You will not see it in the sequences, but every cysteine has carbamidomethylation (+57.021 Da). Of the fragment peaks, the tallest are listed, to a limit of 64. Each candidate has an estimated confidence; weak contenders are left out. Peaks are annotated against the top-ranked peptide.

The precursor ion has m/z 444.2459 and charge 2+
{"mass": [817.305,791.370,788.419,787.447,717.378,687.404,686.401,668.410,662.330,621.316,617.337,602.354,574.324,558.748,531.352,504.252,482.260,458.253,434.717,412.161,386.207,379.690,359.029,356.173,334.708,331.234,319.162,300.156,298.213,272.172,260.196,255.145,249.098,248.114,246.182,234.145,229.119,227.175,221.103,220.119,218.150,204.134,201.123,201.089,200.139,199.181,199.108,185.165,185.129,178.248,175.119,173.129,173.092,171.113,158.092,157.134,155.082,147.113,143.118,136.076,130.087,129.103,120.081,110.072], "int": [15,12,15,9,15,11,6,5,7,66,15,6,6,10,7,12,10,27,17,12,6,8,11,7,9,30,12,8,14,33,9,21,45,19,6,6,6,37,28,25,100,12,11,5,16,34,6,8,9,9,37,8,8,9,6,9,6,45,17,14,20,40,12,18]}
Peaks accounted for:
147.113: y1 +K
204.134: y2 +G
319.162: y3 +N[Deamidated]
602.354: y6 +ALV
717.378: y7 +D
788.419: y8 +A
171.113: b2 +VA
129.103: y1-H2O
130.087: y1-NH3
143.118: a2
Rank 1: VADALVN[Deamidated]GK
Probability correct: 90%
Could also be: -
PTMs: deamidation on N7
Molecular formula: C38H66N10O14
Monoisotopic mass: 886.4760 Da
Mass error: +1.4 ppm
Share of listed intensity explained: 18%
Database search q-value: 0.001
Measured neutral mass: 886.477 Da

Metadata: Biological source: Moorella thermoacetica ATCC 39073. The sample: strain: ATCC 39073. Cleavage enzyme: trypsin. Acquisition: HCD on Orbitrap Fusion Lumos.